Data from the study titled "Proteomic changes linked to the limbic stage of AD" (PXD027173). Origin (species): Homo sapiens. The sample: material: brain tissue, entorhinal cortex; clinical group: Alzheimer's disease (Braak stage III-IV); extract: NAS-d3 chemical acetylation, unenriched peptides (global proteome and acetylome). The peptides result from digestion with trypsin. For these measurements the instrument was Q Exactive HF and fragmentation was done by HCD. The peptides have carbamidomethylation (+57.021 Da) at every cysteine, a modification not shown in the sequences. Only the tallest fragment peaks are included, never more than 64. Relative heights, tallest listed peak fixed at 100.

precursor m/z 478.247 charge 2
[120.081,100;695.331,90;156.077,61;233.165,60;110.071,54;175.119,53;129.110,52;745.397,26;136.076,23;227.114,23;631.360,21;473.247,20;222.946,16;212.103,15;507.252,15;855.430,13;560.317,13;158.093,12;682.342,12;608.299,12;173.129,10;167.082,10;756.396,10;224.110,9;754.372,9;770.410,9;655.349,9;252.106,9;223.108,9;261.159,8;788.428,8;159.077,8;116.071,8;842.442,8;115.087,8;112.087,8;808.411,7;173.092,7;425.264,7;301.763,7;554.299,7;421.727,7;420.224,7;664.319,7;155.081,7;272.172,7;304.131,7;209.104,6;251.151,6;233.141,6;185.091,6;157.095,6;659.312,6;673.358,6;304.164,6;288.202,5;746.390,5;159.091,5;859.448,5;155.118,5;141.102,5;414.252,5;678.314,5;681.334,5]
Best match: FLSTSSTGR
Confidence: almost certain, 99%
Modifications: none; Molecular formula: C40H66N12O15; Matched intensity: 37%; Bonds covered: 6 of 8; Order not fixed by the main ion series: S6-G8
Ions assigned: 120.081 is imm. F, 695.331 is y7, 233.165 is a2, 175.119 is y1, 507.252 is y5, 158.093 is y1-17, 608.299 is y6, 261.159 is b2, 112.087 is imm. R-17, 808.411 is y8, 420.224 is y4